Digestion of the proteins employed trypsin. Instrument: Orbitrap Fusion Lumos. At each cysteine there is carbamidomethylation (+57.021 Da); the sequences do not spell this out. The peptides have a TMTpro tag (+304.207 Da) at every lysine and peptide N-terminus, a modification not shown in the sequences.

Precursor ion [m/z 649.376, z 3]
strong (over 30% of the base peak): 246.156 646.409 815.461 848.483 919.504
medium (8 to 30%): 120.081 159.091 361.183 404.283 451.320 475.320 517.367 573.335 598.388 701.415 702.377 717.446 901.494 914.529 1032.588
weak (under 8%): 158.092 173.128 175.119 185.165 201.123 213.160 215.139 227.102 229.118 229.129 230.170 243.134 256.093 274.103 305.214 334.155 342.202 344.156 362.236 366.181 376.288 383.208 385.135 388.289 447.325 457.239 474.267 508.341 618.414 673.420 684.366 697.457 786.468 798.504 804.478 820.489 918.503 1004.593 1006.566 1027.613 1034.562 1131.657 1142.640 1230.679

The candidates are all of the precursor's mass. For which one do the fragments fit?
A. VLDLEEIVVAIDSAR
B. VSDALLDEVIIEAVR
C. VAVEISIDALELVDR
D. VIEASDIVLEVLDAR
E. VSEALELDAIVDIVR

Option D: VIEASDIVLEVLDAR. For the b and y ions, the match counts are 4 for A, 3 for B, 5 for C, 18 for D and 4 for E.

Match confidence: 0.99
Marked peaks: 175.119 = y1 +R, 246.156 = y2 +A, 361.183 = y3 +D, 474.267 = y4 +L, 573.335 = y5 +V, 702.377 = y6 +E, 815.461 = y7 +L, 914.529 = y8 +V, 1027.613 = y9 +I, 1142.640 = y10 +D, 404.283 = b1 +V, 517.367 = b2 +I, 646.409 = b3 +E, 717.446 = b4 +A, 804.478 = b5 +S, 919.504 = b6 +D, 1032.588 = b7 +I, 1131.657 = b8 +V, 158.092 = y1-NH3, 229.129 = y2-NH3, 344.156 = y3-NH3, 457.239 = y4-NH3, 684.366 = y6-H2O, 786.468 = b5-H2O, 901.494 = b6-H2O, 376.288 = a1, 618.414 = a3, 1004.593 = a7, 185.165 = internal IV-CO, 201.123 = internal DI-CO, 213.160 = internal IV, 215.139 = internal IE-CO, 229.118 = internal DI, 243.134 = internal IE, 256.093 = internal ASD-H2O, 274.103 = internal ASD, 342.202 = internal VLE, 305.214 = intact tag
Likely also present: GIPEFWLTVFK (3+), giving 451.320 = y1, 475.320 = b2, 598.388 = y2, 697.457 = y3, 701.415 = b4, 798.504 = y4, 848.483 = b5, 1034.562 = b6